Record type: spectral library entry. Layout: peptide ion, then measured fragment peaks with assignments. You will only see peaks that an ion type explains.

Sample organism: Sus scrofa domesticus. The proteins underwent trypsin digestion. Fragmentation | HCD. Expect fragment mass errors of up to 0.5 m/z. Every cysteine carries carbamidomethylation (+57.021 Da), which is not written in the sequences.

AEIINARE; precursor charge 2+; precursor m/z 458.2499
ion 173.1: 70 a2,
ion 201.1: 88 b2,
ion 287.1: 6 y2-NH3,
ion 304.1: 5 y2,
ion 314.1: 16 b3,
ion 358.3: 8 y6²⁺,
ion 375.2: 12 y3,
ion 472.2: 8 y4-NH3,
ion 489.3: 80 y4,
ion 490.2: 32 y4 iso1,
ion 602.3: 100 y5,
ion 603.3: 52 y5 iso1,
ion 715.4: 81 y6
Estimated confidence: confident, 99%

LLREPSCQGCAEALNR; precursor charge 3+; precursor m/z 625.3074
ion 175.2: 26 y1,
ion 199.2: 34 a2,
ion 289.2: 29 y2,
ion 383.2: 30 b3,
ion 437.2: 26 y8-NH3²⁺ or y8-H2O²⁺,
ion 456.1: 24 y4-NH3,
ion 473.3: 80 y4,
ion 512.3: 48 b4,
ion 591.2: 26 b5-H2O,
ion 602.3: 68 y5,
ion 673.3: 87 y6,
ion 674.3: 34 y6 iso1,
ion 678.4: 25 b6-H2O,
ion 824.9: 27 y14²⁺,
ion 833.2: 28 y7,
ion 890.4: 100 y8,
ion 891.3: 27 y8 iso1
Estimated confidence: confident, 99%

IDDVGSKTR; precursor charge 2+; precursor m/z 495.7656
ion 175.2: 8 y1,
ion 201.3: 19 a2,
ion 229.2: 22 b2,
ion 274.9: 9 y5²⁺,
ion 276.2: 6 y2,
ion 324.5: 30 y6²⁺,
ion 344.2: 51 b3,
ion 382.1: 44 y7²⁺,
ion 387.2: 4 y3-NH3,
ion 404.3: 6 y3,
ion 415.2: 9 a4,
ion 439.6: 59 y8²⁺,
ion 491.3: 13 y4,
ion 492.3: 5 y4 iso1,
ion 531.3: 5 y5-NH3,
ion 548.4: 100 y5,
ion 549.4: 40 y5 iso1,
ion 647.4: 34 y6,
ion 648.4: 18 y6 iso1,
ion 745.4: 3 y7-NH3,
ion 762.4: 46 y7,
ion 859.5: 3 y8-H2O,
ion 860.4: 4 y8-NH3,
ion 877.4: 53 y8
Estimated confidence: confident, 99%